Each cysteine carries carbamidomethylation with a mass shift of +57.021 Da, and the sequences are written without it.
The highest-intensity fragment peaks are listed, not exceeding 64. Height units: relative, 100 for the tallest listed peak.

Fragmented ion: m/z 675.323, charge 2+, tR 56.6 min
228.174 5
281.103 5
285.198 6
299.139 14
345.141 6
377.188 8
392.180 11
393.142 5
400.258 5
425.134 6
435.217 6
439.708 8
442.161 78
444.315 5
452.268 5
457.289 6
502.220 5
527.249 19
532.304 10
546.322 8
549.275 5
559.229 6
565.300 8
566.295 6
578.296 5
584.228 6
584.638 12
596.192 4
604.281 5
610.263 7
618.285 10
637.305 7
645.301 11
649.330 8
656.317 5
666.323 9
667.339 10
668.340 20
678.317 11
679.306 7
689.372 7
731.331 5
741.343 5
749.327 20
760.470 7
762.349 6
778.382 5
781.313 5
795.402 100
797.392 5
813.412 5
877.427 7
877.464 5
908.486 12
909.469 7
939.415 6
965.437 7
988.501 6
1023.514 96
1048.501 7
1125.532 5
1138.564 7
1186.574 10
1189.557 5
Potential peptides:
  YYDIQTDYLR | secure
PTMs: none | Cleavages seen: 6 of 9 | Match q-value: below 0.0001 | Measured neutral mass: 1348.631 Da | Stretches of unproven order: D7-R10
Labelled peaks:
- 566.295: y4
- 667.339: y5
- 795.402: y6
- 908.486: y7
- 1023.514: y8
- 1186.574: y9
- 442.161: b3
- 649.330: y5-H2O
- 778.382: y6-NH3
- 299.139: a2
- 666.323: p-H2O²⁺
- 345.141: int QTD
- 392.180: int YDI

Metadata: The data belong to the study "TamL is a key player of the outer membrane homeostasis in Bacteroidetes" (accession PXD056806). Derived from Flavobacterium johnsoniae. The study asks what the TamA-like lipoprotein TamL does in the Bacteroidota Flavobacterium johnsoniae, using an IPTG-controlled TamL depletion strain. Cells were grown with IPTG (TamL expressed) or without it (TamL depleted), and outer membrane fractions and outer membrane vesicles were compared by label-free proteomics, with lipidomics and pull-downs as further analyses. Sample details: medium: CYE medium. Cleavage enzyme: trypsin. Instrument: timsTOF Pro.